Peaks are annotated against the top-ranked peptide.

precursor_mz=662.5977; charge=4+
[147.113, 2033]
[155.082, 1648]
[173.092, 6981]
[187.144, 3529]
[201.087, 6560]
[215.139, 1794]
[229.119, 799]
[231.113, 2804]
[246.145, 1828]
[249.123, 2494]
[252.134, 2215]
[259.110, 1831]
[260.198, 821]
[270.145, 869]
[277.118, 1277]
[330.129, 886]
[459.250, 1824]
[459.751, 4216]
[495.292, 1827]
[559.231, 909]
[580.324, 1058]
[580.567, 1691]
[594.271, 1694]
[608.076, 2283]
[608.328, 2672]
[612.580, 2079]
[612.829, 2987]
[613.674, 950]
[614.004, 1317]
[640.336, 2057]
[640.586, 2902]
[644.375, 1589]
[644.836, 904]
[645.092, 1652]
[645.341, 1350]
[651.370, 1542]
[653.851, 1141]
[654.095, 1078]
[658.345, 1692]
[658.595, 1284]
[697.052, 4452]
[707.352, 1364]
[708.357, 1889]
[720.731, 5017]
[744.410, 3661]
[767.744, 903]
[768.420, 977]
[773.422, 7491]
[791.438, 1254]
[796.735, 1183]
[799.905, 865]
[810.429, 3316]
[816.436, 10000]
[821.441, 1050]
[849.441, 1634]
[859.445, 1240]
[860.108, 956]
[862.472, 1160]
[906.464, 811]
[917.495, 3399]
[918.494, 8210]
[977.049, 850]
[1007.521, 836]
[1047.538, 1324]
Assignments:
m/z 147.113: y1 +K
m/z 260.198: y2 +L
m/z 816.436: y7
m/z 495.292: y12^3
m/z 613.674: y15^3 +PEE
m/z 651.370: y16^3 +L
m/z 697.052: y17^3 +H
m/z 720.731: y18^3 +A
m/z 744.410: y19^3 +A
m/z 773.422: y20^3 +S
m/z 612.580: y21^4 +E
m/z 859.445: y22^3 +E
m/z 644.836: y22^4
m/z 201.087: b2 +AE
m/z 330.129: b3 +E
m/z 559.231: b6 +SAA
m/z 796.735: b21^3
m/z 862.472: y14-18^2
m/z 708.357: b13-18^2
m/z 173.092: a2
m/z 658.345: prec-17^4
m/z 612.829: y21^4 isotope
m/z 614.004: y15^3 isotope
m/z 645.092: y22^4 isotope
m/z 645.341: y22^4 2nd isotope
m/z 658.595: prec-17^4 isotope
What it could be:
  AEESAAHLPEEIRRLEEELGQLK, 99%
Modifications: none | Monoisotopic mass: 2646.3613 Da | Matched intensity: 50% | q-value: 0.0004 | Source protein: Cytoskeleton associated protein 4 (CKAP4, F1ME65) | Location: 349-371 | Taxon: Bos taurus | Neutral mass: 2646.362 Da | Stretches of unproven order: P9-E11, I12-E16, E17-Q21

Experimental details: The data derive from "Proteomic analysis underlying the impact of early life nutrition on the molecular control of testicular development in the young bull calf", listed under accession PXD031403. The sample is from Bos taurus. Sample details: material: testes parenchyma. Peptides were generated by digestion with trypsin. Instrument and fragmentation method: Q Exactive, HCD.